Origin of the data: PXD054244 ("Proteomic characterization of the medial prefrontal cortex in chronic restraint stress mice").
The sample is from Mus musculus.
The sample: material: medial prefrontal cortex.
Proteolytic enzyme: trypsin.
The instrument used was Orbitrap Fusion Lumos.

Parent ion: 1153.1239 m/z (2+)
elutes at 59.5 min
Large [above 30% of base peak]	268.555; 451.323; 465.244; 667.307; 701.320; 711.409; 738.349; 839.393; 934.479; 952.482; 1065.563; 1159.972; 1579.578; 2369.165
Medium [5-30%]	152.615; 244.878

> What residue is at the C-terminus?
K, that is, lysine.

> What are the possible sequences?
{"[TMTpro]-C[Carbamidomethyl]SDATLLSSLLEEMK[TMTpro]": "99%"}

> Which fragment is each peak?
451.32 → y1
465.24 → b1
667.31 → b3
711.41 → y3
738.35 → b4
839.39 → b5
934.48 → b6-H2O
952.48 → b6
1065.56 → b7

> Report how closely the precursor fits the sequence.
The m/z should be 1153.1174 in theory, so the error is +5.7 ppm.

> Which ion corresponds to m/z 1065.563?
m/z 1065.563 is assigned as b7, that is, the first 7 residues (CSDATLL), charge 1+.